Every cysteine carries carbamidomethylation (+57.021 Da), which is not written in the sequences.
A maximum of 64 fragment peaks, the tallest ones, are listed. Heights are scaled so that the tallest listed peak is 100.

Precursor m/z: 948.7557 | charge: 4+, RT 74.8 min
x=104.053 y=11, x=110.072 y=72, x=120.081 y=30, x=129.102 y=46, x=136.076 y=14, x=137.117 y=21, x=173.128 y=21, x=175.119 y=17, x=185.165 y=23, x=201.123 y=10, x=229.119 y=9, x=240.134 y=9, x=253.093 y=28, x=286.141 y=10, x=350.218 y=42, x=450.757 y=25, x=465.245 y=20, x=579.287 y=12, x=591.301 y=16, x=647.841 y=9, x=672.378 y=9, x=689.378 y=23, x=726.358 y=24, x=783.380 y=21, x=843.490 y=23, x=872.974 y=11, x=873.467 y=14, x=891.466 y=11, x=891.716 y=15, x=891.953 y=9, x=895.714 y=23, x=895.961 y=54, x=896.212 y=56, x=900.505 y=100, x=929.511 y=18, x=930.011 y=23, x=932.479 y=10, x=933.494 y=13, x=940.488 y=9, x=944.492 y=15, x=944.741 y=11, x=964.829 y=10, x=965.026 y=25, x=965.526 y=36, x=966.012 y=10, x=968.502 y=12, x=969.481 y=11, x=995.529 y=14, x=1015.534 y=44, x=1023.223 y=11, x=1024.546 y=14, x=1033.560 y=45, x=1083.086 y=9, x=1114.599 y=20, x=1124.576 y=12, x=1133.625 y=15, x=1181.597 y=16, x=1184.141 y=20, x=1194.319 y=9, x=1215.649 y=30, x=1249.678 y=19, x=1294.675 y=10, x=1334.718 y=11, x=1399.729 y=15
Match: VIHDNFGIVEGLMTTVHAITATQKTVDGPSGKLWR - 0.99
PTMs: none
Chemical formula: C169H271N47O50S
Mass error: +2.9 ppm
Cleavages seen: 24 of 34
From protein: Glyceraldehyde-3-phosphate dehydrogenase (GAPDH, P04406)
Position in protein: 163-197
Taxon: Homo sapiens
Peak labels: {"104.053": "Imm-M", "110.072": "Imm-H", "120.081": "Imm-F", "173.128": "internal-TV-28", "175.119": "y1", "185.165": "a2", "201.123": "internal-TV", "229.119": "internal-VE", "253.093": "internal-HD", "286.141": "internal-VEG", "350.218": "b3", "450.757": "y8^2", "465.245": "b4", "579.287": "b5", "591.301": "b11^2", "647.841": "b12^2", "672.378": "y12^2", "689.378": "y19^3", "726.358": "b6", "783.380": "b7", "843.490": "y7", "872.974": "y16^2", "895.714": "y33^4", "895.961": "y33^4 M+1", "896.212": "y33^4 M+2", "900.505": "y8", "929.511": "y17^2", "930.011": "y17^2 M+1", "932.479": "b17^2", "944.492": "parent-17^4", "944.741": "parent-17^4 M+1", "964.829": "b27^3", "965.026": "y18^2", "965.526": "y18^2 M+1", "995.529": "b9", "1015.534": "y9", "1024.546": "b19^2", "1033.560": "y19^2", "1083.086": "y20^2", "1114.599": "y10", "1124.576": "b10", "1133.625": "y21^2", "1181.597": "b11", "1184.141": "y22^2", "1215.649": "y11", "1249.678": "y23^2", "1294.675": "b12", "1334.718": "y25^2"}

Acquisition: Biological source: Homo sapiens. Proteins were digested with trypsin. Method used for fragmentation: HCD.